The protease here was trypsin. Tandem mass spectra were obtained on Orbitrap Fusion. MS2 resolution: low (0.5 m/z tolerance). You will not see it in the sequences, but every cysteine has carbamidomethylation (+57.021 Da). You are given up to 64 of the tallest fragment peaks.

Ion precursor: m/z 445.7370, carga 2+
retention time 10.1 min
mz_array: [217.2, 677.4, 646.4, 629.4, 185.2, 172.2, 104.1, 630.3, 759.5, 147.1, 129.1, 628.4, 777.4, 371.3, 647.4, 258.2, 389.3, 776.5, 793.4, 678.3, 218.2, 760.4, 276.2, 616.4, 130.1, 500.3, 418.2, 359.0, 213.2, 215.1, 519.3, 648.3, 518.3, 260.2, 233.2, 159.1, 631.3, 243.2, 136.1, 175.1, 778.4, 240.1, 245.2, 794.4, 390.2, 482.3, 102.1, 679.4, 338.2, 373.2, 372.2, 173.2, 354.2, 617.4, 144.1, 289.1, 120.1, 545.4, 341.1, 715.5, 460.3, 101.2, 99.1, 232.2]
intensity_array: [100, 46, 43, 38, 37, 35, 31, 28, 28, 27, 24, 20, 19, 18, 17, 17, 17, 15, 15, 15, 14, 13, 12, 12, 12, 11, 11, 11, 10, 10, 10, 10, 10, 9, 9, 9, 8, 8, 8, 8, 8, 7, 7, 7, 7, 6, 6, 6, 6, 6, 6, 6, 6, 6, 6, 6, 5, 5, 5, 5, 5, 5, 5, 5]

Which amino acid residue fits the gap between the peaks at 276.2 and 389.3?
Here the gap is 113.1, a match for leucine or isoleucine (L/I) with its residue mass of 113.1.

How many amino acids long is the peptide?
It has 7 residues.

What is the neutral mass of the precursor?
889.459 Da, i.e. (m/z − 1.00728) × 2.

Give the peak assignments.
y1-H2O+ = 129.1; y1+ = 147.1; a2+ = 217.2; b2+ = 245.2; y2-H2O+ = 258.2; y2+ = 276.2; y3-H2O+ or y6-H2O++ = 371.3; b3+ = 373.2; y3+ = 389.3; y4-H2O+ = 500.3; y4+ = 518.3; y5-H2O+ = 628.4; y5-NH3+ = 629.4; y5+ = 646.4; y5+ 13C = 647.4; y6+ = 759.5; y6+ 13C = 760.4

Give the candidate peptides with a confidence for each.
MIQELEK
Probability: 99%

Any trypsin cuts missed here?
Zero.

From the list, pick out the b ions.
b2 and b3.

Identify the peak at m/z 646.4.
That's y5+ at m/z 646.4, in other words the last 5 residues (QELEK), charge 1+.